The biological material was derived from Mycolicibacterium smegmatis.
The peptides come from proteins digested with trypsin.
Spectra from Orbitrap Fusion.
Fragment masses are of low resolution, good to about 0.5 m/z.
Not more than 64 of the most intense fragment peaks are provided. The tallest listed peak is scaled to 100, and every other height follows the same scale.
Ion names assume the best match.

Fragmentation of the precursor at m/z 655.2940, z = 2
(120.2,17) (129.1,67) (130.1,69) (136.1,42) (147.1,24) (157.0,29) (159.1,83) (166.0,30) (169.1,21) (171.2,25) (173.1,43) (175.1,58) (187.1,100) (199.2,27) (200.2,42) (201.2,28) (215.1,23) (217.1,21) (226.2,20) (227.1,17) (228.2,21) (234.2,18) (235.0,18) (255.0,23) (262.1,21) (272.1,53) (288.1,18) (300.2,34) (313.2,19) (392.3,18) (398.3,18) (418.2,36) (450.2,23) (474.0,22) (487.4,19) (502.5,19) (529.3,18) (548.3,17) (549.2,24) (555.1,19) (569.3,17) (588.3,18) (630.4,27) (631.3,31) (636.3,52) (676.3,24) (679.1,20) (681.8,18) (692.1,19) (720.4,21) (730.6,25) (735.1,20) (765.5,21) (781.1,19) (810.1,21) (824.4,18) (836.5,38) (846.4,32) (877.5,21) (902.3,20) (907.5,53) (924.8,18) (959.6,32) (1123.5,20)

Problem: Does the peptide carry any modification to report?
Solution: Nope.

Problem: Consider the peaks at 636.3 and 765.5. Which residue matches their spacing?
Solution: They sit 129.2 apart, and that matches glutamate (E) (residue mass 129.0).

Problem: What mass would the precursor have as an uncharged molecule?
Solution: Take the m/z, subtract 1.00728, multiply what remains by 2, and you get 1308.573 Da.

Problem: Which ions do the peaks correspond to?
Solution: 175.1 y1 | 450.2 y4 | 636.3 y5 | 765.5 y6 | 836.5 y7 | 907.5 y8 | 1123.5 y10 | 187.1 b2 | 474.0 b5 | 157.0 y1-H2O | 215.1 y2-NH3 | 169.1 b2-H2O

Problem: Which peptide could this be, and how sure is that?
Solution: DASEAAEWFAGR
Confidence: 99%
Also possible: -